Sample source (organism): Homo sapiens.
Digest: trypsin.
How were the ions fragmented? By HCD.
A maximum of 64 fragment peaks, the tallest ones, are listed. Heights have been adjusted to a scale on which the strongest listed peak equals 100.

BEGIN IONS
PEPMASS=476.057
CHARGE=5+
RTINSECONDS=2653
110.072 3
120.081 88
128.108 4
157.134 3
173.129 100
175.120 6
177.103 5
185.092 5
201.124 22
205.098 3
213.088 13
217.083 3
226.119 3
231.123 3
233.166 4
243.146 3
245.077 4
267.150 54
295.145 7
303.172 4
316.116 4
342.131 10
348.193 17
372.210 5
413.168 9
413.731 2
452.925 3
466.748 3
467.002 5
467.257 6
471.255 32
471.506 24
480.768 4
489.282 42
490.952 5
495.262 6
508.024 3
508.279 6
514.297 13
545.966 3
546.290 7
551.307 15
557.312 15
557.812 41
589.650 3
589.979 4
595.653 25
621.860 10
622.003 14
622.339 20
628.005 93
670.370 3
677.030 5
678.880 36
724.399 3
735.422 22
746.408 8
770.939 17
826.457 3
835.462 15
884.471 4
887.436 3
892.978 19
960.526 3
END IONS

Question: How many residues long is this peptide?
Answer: 20 residues.

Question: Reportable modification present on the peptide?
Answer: No, nothing to report.

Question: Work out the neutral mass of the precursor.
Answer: The calculation (m/z − 1.00728) × 5 returns 2375.249 Da.

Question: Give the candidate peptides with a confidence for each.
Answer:
#1 SLFFPDEAINKHPRFSTLTR: high

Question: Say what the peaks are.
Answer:
m/z 110.07: imm H
m/z 120.08: imm F
m/z 173.13: a(2)+
m/z 175.12: y(1)+
m/z 185.09: int(PD-CO)
m/z 201.12: b(2)+
m/z 213.09: int(PD)
m/z 217.08: int(DE-CO)
m/z 243.15: int(NK)
m/z 245.08: int(DE)
m/z 267.15: int(FF-CO)
m/z 295.15: int(FF)
m/z 316.12: int(DEA)
m/z 342.13: int(PDE)
m/z 348.19: b(3)+
m/z 372.21: y(9)+++
m/z 413.17: int(PDEA)
m/z 452.93: y(11)+++
m/z 480.77: y(8)-NH3++
m/z 489.28: y(8)++
m/z 495.26: b(4)+
m/z 514.30: y(13)+++
m/z 557.31: y(14)+++
m/z 557.81: y(9)++
m/z 595.65: y(15)+++
m/z 621.86: y(10)++
m/z 628.01: y(16)+++
m/z 670.37: y(11)-NH3++
m/z 677.03: y(17)+++
m/z 678.88: y(11)++
m/z 724.40: y(6)+
m/z 735.42: y(12)++
m/z 770.94: y(13)++
m/z 826.46: y(14)-H2O++
m/z 835.46: y(14)++
m/z 884.47: y(15)-NH3++
m/z 892.98: y(15)++
m/z 960.53: y(8)-NH3+

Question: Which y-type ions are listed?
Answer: y1, y6, y8, y9, y10, y11, y12, y13, y14, y15, y16 and y17.

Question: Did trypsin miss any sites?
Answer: 2, after K11 and R14.

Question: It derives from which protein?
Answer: Glutamate--cysteine ligase catalytic subunit (GCLC, P48506), residues 172 to 191.